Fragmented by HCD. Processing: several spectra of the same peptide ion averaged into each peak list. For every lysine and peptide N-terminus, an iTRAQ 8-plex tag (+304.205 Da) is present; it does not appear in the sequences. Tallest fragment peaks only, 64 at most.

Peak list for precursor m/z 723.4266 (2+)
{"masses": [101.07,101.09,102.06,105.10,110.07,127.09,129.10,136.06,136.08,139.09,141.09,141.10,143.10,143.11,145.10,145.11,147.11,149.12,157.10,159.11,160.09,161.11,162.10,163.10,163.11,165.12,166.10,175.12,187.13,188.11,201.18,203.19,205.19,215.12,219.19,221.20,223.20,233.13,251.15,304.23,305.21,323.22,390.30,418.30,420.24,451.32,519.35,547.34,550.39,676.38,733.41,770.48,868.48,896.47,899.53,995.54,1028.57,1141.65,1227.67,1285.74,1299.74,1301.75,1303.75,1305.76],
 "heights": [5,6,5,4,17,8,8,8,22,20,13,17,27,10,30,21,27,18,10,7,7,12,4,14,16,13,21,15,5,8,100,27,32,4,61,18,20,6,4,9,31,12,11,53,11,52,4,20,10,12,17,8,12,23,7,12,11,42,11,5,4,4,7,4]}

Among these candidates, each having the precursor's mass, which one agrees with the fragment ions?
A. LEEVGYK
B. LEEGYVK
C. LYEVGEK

B = LEEGYVK. Count the b and y ions that match: 8 for A, 11 for B and 4 for C.

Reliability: 0.99
Labelled peaks: 102.06 -> immonium E, 136.08 -> immonium Y, 305.21 -> whole tag, 390.30 -> a1, 418.30 -> b1, 451.32 -> y1, 519.35 -> a2, 547.34 -> b2, 550.39 -> y2, 676.38 -> b3, 733.41 -> b4, 770.48 -> y4, 868.48 -> a5, 896.47 -> b5, 899.53 -> y5, 995.54 -> b6, 1028.57 -> y6